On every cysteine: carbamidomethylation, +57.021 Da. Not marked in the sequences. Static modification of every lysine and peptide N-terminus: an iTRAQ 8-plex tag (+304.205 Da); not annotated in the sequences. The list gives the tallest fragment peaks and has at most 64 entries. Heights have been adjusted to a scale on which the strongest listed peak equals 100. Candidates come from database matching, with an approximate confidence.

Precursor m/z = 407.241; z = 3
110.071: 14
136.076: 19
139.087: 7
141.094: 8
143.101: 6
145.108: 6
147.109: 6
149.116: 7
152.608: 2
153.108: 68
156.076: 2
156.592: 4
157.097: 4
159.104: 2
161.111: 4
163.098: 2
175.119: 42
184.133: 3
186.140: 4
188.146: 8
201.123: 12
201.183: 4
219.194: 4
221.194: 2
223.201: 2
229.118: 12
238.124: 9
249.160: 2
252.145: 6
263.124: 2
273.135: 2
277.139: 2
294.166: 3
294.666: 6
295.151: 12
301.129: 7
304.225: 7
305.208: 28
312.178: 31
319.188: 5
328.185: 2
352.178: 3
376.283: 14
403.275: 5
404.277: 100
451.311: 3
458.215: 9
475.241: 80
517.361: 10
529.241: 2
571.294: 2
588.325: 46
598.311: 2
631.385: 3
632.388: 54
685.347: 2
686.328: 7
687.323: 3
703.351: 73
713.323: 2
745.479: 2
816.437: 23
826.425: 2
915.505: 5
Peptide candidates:
- VLDIYHR, 99%
Calculated monoisotopic mass: 1218.7028 Da
Backbone bonds with an ion: 6 of 6
Source protein: Carbamoyl phosphate synthase arginine-specific large chain (PHATRDRAFT_24195, B7GEG8)
Protein's organism: Phaeodactylum tricornutum
Neutral mass: 1218.701 Da
Marked peaks: 404.277: b1 | 475.241: y3 | 703.351: y5 | 632.388: b3 | 588.325: y4 | 175.119: y1 | 312.178: y2 | 816.437: y6 | 136.076: Y immonium | 376.283: a1 | 110.071: H immonium | 229.118: int LD | 295.151: y2-17 | 201.123: int LD-28 | 517.361: b2 | 238.124: y3(2+) | 458.215: y3-17 | 301.129: int YH | 686.328: y5-17 | 294.666: y4(2+) | 156.592: y2(2+) | 352.178: y5(2+) | 294.166: y2-18 | 273.135: int YH-28 | 685.347: y5-18 | 571.294: y4-17 | 745.479: b4 | 529.241: int DIYH

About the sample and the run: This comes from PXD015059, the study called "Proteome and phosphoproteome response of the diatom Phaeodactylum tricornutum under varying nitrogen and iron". Sample source (organism): Phaeodactylum tricornutum. Recorded for this sample: material: cells. The protease here was trypsin. The measurements were made on LTQ Orbitrap Velos.